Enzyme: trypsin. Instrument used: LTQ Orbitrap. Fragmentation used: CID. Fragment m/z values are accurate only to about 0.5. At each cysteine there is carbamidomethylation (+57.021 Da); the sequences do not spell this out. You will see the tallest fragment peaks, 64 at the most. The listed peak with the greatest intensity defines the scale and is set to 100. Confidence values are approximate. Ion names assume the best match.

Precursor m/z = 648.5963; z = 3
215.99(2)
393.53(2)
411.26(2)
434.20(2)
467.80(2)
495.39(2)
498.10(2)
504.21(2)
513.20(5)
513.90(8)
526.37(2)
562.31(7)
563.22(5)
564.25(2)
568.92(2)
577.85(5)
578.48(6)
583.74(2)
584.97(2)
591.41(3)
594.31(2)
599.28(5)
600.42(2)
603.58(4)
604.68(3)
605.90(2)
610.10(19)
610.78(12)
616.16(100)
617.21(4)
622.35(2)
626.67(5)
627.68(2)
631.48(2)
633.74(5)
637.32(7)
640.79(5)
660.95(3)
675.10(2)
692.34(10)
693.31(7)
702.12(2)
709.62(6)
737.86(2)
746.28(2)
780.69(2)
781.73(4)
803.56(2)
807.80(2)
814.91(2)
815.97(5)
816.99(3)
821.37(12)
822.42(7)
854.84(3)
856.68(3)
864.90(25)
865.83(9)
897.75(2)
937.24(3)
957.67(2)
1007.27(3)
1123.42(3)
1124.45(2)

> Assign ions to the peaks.
y6+ (692.34) | y7+ +E (821.37) | y9++ +GE (504.21) | y10++ +E (568.92) | y16++ (864.90) | b9+ (937.24) | b11+ +GE (1123.42) | b11++ (562.31) | y12-H3PO4++ (660.95) | y16-H3PO4++ (815.97) | b11-H3PO4++ (513.20) | b12-H3PO4++ (577.85) | b16-H3PO4++ (814.91) | p-H3PO4+++ (616.16) | y7+ 13C (822.42) | b11+ 13C (1124.45)

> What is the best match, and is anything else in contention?
SKPAAADS(+79.97)EGEEEEDTAK
How sure: 0.99
Other contenders: none in contention

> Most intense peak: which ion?
m/z 616.16 = p-H3PO4+++; the whole peptide after loss of phosphoric acid.

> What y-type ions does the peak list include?
y6, y7, y9, y10 and y16.

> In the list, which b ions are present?
b9 and b11.